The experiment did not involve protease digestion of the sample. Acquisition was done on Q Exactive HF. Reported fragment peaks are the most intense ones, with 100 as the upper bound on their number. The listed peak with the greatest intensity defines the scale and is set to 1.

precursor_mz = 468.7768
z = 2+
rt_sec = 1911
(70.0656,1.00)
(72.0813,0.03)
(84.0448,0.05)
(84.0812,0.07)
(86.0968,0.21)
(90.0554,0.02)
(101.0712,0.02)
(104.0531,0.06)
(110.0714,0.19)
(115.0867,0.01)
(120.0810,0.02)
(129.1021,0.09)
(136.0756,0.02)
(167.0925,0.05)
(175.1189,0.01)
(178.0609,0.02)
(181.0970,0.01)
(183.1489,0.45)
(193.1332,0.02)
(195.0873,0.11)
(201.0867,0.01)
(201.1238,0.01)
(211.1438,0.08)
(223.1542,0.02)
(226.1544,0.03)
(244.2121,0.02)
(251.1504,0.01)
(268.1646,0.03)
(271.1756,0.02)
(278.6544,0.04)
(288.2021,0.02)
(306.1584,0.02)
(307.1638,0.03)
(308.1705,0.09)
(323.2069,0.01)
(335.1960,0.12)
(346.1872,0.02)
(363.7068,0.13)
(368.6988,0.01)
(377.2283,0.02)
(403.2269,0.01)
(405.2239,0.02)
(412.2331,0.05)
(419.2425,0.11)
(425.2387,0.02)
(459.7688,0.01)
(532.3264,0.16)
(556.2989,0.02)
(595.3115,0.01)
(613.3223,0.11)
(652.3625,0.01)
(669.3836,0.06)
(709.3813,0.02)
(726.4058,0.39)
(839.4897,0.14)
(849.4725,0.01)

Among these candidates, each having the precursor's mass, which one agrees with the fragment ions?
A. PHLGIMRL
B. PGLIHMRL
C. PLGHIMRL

PLGHIMRL, candidate C.

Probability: 0.99
Ion assignments: 70.0656: Imm-P | 86.0968: Imm-L/I | 104.0531: Imm-M | 110.0714: Imm-H | 167.0925: internal GH-CO | 183.1489: a2 | 193.1332: b2-H2O | 195.0873: internal GH | 211.1438: b2 | 223.1542: internal HI-CO | 251.1504: internal HI | 268.1646: b3 | 271.1756: y2-NH3 | 288.2021: y2 | 308.1705: internal LGH | 335.1960: y5++ | 363.7068: y6++ | 377.2283: a4 | 403.2269: b7++ | 405.2239: b4 | 419.2425: y3 | 459.7688: p-H2O++ | 532.3264: y4 | 652.3625: y5-NH3 | 669.3836: y5 | 709.3813: y6-NH3 | 726.4058: y6 | 839.4897: y7